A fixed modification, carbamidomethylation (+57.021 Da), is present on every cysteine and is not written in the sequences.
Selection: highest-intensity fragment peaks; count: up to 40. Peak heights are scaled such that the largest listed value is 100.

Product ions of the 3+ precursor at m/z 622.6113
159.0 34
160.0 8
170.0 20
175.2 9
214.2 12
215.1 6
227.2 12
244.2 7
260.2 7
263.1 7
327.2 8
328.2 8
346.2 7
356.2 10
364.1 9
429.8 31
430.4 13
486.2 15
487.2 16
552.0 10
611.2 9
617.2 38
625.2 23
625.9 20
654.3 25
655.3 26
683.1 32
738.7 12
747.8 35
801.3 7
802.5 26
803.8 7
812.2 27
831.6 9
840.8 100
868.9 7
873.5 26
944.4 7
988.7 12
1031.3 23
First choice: WGEEDFEDNRHLYR
Certainty: very strong
PTMs: none
Theoretical neutral mass: 1864.8129 Da
Bonds covered: 9 of 13
Protein match: DEP domain-containing protein 1B (DEPDC1B, Q8WUY9)
Protein's organism: Homo sapiens
Interpreted peaks: 159.0 is imm W, 175.2 is y1, 244.2 is b2, 429.8 is y6++, 487.2 is y7++, 552.0 is y8++, 617.2 is b5, 625.2 is y9++, 683.1 is y10++, 747.8 is y11++, 812.2 is y12++, 831.6 is y13-H2O++, 840.8 is y13++

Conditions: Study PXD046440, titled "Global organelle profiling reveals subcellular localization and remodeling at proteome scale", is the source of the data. Organisms in this study: Homo sapiens and Human coronavirus OC43. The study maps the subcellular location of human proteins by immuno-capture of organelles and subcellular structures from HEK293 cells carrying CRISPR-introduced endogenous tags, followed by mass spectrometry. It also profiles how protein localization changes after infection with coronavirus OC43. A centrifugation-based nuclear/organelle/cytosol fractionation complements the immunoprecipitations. Sample conditions: strain: HEK293; material: cells. Proteolysis was carried out with trypsin. Instrument = Orbitrap Fusion Lumos; fragmentation = HCD. Low-resolution MS/MS; allow 0.5 m/z on fragment masses.